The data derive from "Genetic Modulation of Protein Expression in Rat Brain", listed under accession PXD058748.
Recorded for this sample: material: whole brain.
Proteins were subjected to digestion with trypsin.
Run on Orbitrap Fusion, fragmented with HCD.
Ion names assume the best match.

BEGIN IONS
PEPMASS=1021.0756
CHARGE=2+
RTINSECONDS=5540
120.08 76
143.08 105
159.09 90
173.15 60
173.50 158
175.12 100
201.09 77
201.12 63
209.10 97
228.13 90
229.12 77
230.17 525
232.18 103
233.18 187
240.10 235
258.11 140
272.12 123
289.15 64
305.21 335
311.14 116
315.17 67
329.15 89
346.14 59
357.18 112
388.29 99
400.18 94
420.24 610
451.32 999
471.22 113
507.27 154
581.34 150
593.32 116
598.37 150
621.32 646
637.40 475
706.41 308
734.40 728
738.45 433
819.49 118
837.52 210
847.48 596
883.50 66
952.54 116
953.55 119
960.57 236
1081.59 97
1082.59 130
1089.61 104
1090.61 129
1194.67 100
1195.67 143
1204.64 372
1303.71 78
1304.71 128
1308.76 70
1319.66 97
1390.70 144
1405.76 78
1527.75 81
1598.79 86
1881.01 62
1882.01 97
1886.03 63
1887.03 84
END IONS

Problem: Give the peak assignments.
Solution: 451.32 -> y1+ +K[+304.2071], 637.40 -> y2+ +W, 738.45 -> y3+ +T, 837.52 -> y4+ +V, 952.54 -> y5+ +D, 1081.59 -> y6+ +E, 1194.67 -> y7+ +L, 420.24 -> b1+ +[+304.2071]-D, 507.27 -> b2+ +S, 621.32 -> b3+ +N, 734.40 -> b4+ +L, 847.48 -> b5+ +L, 960.57 -> b6+ +L, 1089.61 -> b7+ +E, 1204.64 -> b8+ +D, 1303.71 -> b9+ +V, 593.32 -> a3+, 706.41 -> a4+, 819.49 -> a5+, 201.12 -> VT internal, 228.13 -> NL internal, 315.17 -> SNL internal, 159.09 -> immonium W, 305.21 -> cleaved tag, 953.55 -> y5+ M+1, 1082.59 -> y6+ M+1, 1090.61 -> b7+ M+1, 1195.67 -> y7+ M+1

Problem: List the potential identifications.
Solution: [+304.2071]-DSNLLLEDVTWK[+304.2071], very high, 99%

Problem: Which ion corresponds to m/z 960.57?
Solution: At m/z 960.57 the ion is b6+, which denotes the first 6 residues (DSNLLL), charge 1+.

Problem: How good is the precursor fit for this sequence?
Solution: With a calculated m/z of 1021.0767, the error comes to -1.1 ppm.

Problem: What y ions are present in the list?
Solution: y1, y2, y3, y4, y5, y6 and y7.

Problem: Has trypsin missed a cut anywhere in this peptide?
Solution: Zero missed sites.